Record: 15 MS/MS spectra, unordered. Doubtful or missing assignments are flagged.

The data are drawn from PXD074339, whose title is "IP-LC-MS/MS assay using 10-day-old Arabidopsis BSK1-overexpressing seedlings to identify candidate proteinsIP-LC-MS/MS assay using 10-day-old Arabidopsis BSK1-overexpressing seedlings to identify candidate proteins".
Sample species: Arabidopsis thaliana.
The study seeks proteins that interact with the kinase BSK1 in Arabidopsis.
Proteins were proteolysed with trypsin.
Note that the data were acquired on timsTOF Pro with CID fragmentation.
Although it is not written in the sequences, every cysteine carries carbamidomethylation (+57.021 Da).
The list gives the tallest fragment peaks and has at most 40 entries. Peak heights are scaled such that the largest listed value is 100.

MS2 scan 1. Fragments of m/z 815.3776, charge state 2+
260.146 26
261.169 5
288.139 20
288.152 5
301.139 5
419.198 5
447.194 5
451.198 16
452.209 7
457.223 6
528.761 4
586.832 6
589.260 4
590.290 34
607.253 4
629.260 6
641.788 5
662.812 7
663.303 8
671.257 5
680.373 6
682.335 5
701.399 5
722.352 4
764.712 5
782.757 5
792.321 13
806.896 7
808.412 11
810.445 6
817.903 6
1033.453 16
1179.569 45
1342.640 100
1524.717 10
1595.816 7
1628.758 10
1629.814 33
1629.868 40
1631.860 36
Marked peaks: 680.373 = y5; 1179.569 = y10; 590.290 = y10(2+); 1342.640 = y11 +Y; 288.139 = b2 +TW; 662.812 = y11-18(2+); 663.303 = y11-17(2+); 260.146 = a2; 447.194 = int(YPDA)
Possible peptides:
1) TWYPDASEEYIQK [90%]
Mods: none | Molecular formula: C75H104N16O25 | Intensity explained: 45%

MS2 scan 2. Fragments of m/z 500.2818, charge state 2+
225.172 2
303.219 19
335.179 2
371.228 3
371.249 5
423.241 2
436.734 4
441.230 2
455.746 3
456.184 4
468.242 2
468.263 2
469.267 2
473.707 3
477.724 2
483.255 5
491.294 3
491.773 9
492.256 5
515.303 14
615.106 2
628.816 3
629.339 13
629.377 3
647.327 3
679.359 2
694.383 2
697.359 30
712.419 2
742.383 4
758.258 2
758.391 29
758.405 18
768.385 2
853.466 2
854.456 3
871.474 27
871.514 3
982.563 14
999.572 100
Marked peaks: 303.219 = y2 +KR; 515.303 = y4 +PD; 629.339 = y5 +N; 758.391 = y6 +E; 871.474 = y7 +L; 371.228 = b3 +KLE; 697.359 = b6 +NPD; 853.466 = y7-18; 854.456 = y7-17; 679.359 = b6-18; 491.773 = p-17(2+); 999.572 = p
Possible peptides:
1) KLENPDKR [99%]
Mods: none | Molecular formula: C42H74N14O14 | Intensity explained: 70%

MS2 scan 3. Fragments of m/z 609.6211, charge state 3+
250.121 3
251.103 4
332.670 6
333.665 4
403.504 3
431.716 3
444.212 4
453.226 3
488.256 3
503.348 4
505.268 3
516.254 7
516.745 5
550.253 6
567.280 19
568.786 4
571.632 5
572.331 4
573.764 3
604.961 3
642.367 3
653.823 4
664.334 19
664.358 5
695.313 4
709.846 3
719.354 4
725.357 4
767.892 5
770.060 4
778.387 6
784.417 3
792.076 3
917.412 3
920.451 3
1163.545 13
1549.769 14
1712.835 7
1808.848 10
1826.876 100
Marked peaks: 453.226 = y3 +MFR; 567.280 = y4 +N; 664.334 = y5 +P; 332.670 = y5(2+); 778.387 = y6 +N; 653.823 = y10(2+); 920.451 = b7; 1163.545 = b9 +EN; 550.253 = y4-17; 709.846 = y11-17(2+); 516.254 = b8-18(2+); 516.745 = b8-17(2+); 573.764 = b9-17(2+); 251.103 = a2; 1826.876 = p
Possible peptides:
1) DYLERDKENPNMFR [90%]
Mods: none | Molecular formula: C78H119N23O26S | Intensity explained: 65%

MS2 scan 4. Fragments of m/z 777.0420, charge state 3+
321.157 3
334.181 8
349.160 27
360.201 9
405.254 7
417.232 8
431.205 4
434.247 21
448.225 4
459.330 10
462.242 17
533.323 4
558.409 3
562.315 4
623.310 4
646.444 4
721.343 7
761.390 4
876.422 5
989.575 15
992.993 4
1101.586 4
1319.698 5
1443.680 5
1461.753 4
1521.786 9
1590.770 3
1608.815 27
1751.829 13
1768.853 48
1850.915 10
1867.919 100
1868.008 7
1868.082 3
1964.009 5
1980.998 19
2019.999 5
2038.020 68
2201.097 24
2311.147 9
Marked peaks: 459.330 = y4; 558.409 = y5 +V; 989.575 = y9; 1319.698 = y12 +NSE; 1521.786 = y14 +AM; 761.390 = y14(2+); 1608.815 = y15 +S; 1768.853 = y16 +C; 1867.919 = y17 +V; 1980.998 = y18 +I; 2038.020 = y19 +G; 2201.097 = y20 +Y; 349.160 = b4; 462.242 = b5 +I; 721.343 = b7 +VC; 1101.586 = y10-17; 1751.829 = y16-17; 876.422 = y16-17(2+); 1850.915 = y17-17; 2019.999 = y19-18; 321.157 = a4; 434.247 = a5; 334.181 = int(YGI)
Possible peptides:
1) GAYGIVCSAMNSETNESVAIKK [90%]
Mods: only the fixed ones | Molecular formula: C97H161N27O35S2 | Intensity explained: 84% | Protein match: Mitogen-activated protein kinase 6 (MPK6, Q39026)

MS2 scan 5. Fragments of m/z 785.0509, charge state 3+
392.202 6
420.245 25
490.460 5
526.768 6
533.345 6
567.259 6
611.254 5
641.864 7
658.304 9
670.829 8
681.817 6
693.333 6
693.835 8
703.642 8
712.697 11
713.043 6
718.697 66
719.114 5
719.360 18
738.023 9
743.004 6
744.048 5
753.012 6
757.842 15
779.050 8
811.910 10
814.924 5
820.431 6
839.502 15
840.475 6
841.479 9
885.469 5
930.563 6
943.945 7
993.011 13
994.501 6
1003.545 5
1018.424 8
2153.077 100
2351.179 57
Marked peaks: 420.245 = y8(2+); 641.864 = y12(2+); 820.431 = y15(2+) +QND; 2153.077 = y20; 757.842 = b14(2+); 811.910 = y15-17(2+); 779.050 = p-18(3+)
Possible peptides:
1) EAPASEEQNDSKVEPPNIVGSR [60%]

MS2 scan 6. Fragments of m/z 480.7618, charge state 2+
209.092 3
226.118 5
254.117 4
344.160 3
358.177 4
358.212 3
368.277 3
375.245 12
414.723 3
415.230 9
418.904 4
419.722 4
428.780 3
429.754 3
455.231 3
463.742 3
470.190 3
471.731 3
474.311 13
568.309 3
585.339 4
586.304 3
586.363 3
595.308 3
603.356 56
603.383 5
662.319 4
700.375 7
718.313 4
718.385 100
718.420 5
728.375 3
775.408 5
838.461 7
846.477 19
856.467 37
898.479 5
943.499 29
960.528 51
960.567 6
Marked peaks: 375.245 = y3 +ISR; 474.311 = y4 +V; 603.356 = y5 +E; 718.385 = y6 +D; 846.477 = y7 +K; 358.177 = b3 +NKD; 358.212 = y3-17; 585.339 = y5-18; 700.375 = y6-18; 415.230 = y7-17(2+); 470.190 = b4-17; 960.528 = p
Possible peptides:
1) NKDEVISR [99%]
Mods: none | Molecular formula: C39H69N13O15 | Intensity explained: 63% | Protein match: T-complex protein 1 subunit theta (CCT8, Q94K05)

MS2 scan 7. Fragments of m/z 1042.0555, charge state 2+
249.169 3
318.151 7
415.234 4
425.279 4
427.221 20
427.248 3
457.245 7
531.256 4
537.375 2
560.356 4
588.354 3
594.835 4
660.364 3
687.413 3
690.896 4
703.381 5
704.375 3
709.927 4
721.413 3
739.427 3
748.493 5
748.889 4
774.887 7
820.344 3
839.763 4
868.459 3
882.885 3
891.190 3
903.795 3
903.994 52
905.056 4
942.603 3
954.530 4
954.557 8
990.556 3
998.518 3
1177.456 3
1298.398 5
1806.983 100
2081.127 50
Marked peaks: 954.530 = y8; 1806.983 = y16; 903.994 = y16(2+); 457.245 = b4-18; 427.221 = int(PTID)
Possible peptides:
1) LYPTIDPTLDPSYALYLK [55%]

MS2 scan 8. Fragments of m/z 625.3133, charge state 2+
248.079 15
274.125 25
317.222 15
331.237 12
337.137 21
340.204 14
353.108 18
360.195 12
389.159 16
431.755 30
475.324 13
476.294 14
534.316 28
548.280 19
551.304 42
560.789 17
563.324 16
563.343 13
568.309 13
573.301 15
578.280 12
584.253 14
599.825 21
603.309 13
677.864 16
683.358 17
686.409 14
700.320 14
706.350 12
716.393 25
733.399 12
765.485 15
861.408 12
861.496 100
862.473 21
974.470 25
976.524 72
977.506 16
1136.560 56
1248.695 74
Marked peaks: 861.496 = y8; 976.524 = y9 +D; 1136.560 = y10 +C; 274.125 = b2 +LC; 568.309 = int(PDAGKV)
Possible peptides:
1) LCDPDAGKVFK [85%]
Mods: only the fixed ones | Molecular formula: C55H88N14O17S | Intensity explained: 29%

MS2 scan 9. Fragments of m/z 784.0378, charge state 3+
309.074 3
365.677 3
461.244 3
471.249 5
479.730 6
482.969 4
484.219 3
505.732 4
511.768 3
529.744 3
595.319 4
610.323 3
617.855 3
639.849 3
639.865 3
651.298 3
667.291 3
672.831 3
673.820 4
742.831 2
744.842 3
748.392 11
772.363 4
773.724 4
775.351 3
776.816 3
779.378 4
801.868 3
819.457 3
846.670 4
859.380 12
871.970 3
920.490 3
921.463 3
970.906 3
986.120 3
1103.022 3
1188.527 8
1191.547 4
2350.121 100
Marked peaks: 748.392 = y6; 920.490 = y8 +TA; 365.677 = b6(2+); 859.380 = b7 +E; 479.730 = b8(2+) +V; 1188.527 = b10 +DD; 651.298 = b11(2+) +L; 801.868 = b14(2+) +ETA; 2350.121 = p
Possible peptides:
1) IRTDDEEVDDLETASQEKEK [90%]
Mods: none | Molecular formula: C95H156N26O43 | Intensity explained: 60%

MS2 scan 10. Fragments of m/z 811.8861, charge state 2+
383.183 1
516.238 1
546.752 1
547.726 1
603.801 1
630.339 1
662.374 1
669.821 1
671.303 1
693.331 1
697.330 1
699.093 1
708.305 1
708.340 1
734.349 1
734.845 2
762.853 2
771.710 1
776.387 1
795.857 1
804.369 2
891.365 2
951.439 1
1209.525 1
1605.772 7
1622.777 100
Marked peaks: 708.305 = y5; 951.439 = y7 +DK
Possible peptides:
1) VGEDATVDKMCLER [60%]

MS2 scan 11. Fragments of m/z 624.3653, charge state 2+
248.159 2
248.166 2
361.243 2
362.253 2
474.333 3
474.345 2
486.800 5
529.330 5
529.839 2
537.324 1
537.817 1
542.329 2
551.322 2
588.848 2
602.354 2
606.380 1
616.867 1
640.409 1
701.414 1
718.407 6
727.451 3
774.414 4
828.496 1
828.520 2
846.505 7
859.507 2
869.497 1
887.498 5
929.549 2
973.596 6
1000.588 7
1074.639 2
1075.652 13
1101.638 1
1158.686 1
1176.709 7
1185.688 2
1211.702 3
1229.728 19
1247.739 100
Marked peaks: 248.159 = y2 +TK; 361.243 = y3 +I; 474.333 = y4 +I; 718.407 = y6 +ED; 846.505 = y7 +K; 1075.652 = y9 +TK; 1176.709 = y10 +T; 588.848 = y10(2+); 774.414 = b7; 887.498 = b8 +I; 1000.588 = b9 +I; 1101.638 = b10 +T; 551.322 = b10(2+); 828.496 = y7-18; 529.330 = y9-18(2+); 1158.686 = y10-18; 869.497 = b8-18; 1247.739 = p
Possible peptides:
1) ATTKKEDIITK [99%]
Mods: none | Molecular formula: C54H98N14O19 | Intensity explained: 73%

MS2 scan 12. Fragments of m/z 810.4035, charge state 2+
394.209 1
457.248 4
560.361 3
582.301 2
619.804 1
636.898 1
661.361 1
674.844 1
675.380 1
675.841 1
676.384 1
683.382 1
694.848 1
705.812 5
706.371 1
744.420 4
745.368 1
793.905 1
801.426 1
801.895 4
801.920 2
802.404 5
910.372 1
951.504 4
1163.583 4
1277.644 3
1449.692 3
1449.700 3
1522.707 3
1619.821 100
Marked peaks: 560.361 = y4; 675.380 = y5 +D; 951.504 = y7 +FE; 1163.583 = y9 +PD; 582.301 = y9(2+); 1277.644 = y10 +N; 674.844 = y11(2+) +A; 1449.700 = y12 +T; 457.248 = b5; 745.368 = y13-17(2+); 801.895 = p-17(2+); 1619.821 = p; 802.404 = p-17(2+) M+1
Possible peptides:
1) LGTANPDFEDEKKR [90%]
Mods: none | Molecular formula: C69H110N20O25 | Intensity explained: 81% | Protein match: Protein KINESIN LIGHT CHAIN-RELATED 1 (KLCR1, O81629)

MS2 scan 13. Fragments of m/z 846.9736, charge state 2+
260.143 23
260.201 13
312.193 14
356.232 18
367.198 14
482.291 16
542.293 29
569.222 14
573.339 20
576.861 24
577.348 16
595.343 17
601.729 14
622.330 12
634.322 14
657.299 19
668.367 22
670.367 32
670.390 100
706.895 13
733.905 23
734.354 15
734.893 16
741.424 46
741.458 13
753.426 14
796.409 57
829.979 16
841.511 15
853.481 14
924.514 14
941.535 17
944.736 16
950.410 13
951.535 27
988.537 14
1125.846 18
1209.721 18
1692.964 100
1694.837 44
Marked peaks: 573.339 = y5; 670.367 = y6 +P; 741.424 = y7 +A; 941.535 = y9 +TV; 733.905 = y14(2+); 542.293 = b5; 853.481 = b8 +PIT; 924.514 = y9-17; 1692.964 = p
Possible peptides:
1) IIEEGPITVAPPETVK [90%]
Mods: none | Molecular formula: C77H129N17O25 | Intensity explained: 31%

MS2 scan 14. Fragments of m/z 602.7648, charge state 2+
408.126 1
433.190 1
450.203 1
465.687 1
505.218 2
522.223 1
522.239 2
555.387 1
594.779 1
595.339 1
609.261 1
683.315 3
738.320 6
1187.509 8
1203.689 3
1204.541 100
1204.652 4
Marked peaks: 522.223 = b4; 609.261 = b5 +S; 738.320 = b6 +E; 450.203 = y3-17
Possible peptides:
1) RSYDSEYER [90%]
Mods: none | Molecular formula: C50H73N15O20 | Intensity explained: 7%

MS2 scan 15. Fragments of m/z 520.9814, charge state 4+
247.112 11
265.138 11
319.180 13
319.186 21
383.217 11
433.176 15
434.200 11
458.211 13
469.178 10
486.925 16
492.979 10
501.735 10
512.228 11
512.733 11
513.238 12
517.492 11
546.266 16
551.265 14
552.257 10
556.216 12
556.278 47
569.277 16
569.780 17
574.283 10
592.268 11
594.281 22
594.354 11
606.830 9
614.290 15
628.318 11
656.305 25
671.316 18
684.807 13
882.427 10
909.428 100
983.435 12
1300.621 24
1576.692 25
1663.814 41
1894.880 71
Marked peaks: 319.180 = y3 +GSR; 434.200 = y4 +D; 909.428 = y8; 512.733 = y9(2+) +D; 569.277 = y10(2+) +L; 1300.621 = y11 +Y; 1894.880 = y16; 983.435 = y17(2+) +A; 684.807 = b12-17(2+); 513.238 = y9(2+) M+1; 569.780 = y10(2+) M+1
Possible peptides:
1) DADDARHYLDGRDFDGSR [90%]
Mods: none | Molecular formula: C85H125N29O33 | Intensity explained: 40%